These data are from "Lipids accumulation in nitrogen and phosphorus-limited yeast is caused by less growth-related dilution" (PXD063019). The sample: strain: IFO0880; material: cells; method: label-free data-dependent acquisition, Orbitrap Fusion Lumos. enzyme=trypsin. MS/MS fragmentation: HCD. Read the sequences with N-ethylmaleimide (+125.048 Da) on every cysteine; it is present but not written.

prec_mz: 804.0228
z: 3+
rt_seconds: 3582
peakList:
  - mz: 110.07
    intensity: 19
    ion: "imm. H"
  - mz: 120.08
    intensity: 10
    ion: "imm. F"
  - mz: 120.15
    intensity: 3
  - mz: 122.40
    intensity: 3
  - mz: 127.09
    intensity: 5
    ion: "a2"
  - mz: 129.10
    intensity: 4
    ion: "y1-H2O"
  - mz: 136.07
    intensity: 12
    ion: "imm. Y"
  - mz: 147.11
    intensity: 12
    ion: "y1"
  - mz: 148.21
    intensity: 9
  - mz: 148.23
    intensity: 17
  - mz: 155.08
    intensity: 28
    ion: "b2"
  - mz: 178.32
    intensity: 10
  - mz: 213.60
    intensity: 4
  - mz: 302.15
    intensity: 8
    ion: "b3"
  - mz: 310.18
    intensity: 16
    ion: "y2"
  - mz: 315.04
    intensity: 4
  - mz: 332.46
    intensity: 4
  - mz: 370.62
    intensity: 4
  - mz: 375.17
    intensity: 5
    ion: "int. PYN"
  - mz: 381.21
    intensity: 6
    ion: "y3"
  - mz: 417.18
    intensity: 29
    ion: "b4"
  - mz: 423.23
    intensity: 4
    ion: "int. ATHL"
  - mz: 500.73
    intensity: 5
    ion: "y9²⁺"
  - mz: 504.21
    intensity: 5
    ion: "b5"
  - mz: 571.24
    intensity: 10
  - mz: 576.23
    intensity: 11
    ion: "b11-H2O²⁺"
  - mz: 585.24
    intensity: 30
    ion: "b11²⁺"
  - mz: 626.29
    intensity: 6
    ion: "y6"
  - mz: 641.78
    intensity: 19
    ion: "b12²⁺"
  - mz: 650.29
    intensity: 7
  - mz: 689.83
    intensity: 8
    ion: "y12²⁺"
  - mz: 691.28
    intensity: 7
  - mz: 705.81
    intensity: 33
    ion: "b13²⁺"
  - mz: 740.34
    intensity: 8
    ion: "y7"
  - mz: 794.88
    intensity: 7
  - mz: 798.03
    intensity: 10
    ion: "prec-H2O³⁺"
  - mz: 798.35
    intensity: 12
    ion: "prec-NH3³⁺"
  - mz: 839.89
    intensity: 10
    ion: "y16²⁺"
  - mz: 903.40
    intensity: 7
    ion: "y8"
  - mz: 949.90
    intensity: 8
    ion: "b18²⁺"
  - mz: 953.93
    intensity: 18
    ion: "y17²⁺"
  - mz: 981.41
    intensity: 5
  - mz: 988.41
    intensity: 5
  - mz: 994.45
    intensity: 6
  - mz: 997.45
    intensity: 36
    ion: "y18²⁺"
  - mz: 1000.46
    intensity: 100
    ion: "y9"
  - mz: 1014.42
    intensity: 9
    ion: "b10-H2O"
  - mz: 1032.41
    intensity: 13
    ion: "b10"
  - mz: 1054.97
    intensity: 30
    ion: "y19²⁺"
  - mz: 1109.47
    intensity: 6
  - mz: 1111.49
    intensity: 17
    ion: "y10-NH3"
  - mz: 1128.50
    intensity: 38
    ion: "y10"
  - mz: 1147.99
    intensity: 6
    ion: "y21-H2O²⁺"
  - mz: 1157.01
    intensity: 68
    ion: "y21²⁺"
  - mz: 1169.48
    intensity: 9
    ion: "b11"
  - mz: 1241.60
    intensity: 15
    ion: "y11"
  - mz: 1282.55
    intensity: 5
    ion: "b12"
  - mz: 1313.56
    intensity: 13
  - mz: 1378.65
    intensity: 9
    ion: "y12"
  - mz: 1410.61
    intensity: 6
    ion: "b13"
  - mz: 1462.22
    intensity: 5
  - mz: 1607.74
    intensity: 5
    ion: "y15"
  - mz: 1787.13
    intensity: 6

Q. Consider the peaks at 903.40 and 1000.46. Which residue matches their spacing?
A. The gap is 97.06, which matches proline (P), residue mass 97.05.

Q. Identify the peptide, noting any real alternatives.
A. PGFDSCAGATHLQPYNGGMAYK
Assignment confidence: high, 99%

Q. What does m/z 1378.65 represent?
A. You are looking at y12 at m/z 1378.65, which corresponds to the last 12 residues (HLQPYNGGMAYK), charge 1+.